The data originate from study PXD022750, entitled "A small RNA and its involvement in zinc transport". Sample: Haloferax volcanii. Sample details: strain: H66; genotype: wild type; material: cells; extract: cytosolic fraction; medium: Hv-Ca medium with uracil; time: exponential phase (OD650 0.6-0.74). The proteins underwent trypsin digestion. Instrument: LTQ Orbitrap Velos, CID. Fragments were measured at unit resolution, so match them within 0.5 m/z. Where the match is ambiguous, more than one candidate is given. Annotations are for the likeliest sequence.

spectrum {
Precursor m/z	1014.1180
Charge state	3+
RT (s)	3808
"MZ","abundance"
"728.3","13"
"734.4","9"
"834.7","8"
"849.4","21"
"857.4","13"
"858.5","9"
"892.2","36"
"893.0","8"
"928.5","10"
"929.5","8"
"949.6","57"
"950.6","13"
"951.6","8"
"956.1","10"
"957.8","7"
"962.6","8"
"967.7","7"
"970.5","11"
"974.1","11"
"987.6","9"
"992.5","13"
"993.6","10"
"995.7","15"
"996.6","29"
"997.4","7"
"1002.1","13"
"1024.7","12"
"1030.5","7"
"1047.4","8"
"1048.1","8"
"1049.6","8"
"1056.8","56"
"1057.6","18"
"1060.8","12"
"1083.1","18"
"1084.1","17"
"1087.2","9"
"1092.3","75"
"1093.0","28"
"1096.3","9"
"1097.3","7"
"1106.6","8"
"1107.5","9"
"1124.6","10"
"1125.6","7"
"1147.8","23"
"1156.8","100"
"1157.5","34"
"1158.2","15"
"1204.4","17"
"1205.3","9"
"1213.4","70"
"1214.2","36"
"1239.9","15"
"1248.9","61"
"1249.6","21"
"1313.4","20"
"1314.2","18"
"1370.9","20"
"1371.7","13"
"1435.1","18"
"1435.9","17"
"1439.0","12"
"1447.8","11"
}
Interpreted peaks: 734.4 is y6, 849.4 is y7, 962.6 is y8, 1049.6 is y9, 1106.6 is y10, 834.7 is y14++, 892.2 is y15++, 949.6 is y16++, 1056.8 is y18++, 1092.3 is y19++, 1156.8 is y20++, 1213.4 is y21++, 1248.9 is y22++, 1313.4 is y23++, 1370.9 is y24++, 1435.1 is y25++, 728.3 is b7, 857.4 is b8, 928.5 is b9, 967.7 is b17++, 1096.3 is b20++, 1124.6 is b11-H2O, 1030.5 is b19-H2O++, 858.5 is b8 isotope, 1125.6 is b11-H2O isotope
Rank 1: GLEDEALEATLDDREM[Oxidation]EGSIDDEETIK selected as M+1 (50%)